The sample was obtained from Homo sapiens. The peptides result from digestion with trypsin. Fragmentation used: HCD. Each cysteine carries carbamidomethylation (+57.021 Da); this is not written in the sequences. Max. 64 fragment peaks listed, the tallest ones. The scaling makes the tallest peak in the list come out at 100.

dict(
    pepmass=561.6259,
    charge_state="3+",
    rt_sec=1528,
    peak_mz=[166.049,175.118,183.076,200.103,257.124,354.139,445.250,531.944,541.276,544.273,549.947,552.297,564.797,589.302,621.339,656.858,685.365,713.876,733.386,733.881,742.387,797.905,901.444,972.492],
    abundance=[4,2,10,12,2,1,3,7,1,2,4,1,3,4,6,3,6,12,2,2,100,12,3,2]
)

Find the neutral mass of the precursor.
1681.856 Da; that is (m/z − 1.00728) times 3.

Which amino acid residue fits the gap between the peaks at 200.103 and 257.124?
Observed 57.021, residue mass 57.021, matched to glycine (G).

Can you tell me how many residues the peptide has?
A total of 19 residues.

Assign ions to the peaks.
175.118 = y1, 183.076 = b2-NH3, 200.103 = b2, 257.124 = b3, 354.139 = b5-NH3, 445.250 = y5, 564.797 = y12++, 589.302 = y7, 621.339 = y13++, 656.858 = y14++, 685.365 = y15++, 713.876 = y16++, 733.386 = y17-H2O++, 733.881 = y17-NH3++, 742.387 = y17++, 797.905 = y18-NH3++, 901.444 = y10, 972.492 = y11

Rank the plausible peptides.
{"AQGGGALRAPSQGSGAAAR": "very strong, 99%"}

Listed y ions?
y1, y5, y7, y10, y11, y12, y13, y14, y15, y16 and y17.

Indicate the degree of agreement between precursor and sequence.
By calculation the m/z is 561.6276, which means an error of -2.9 ppm.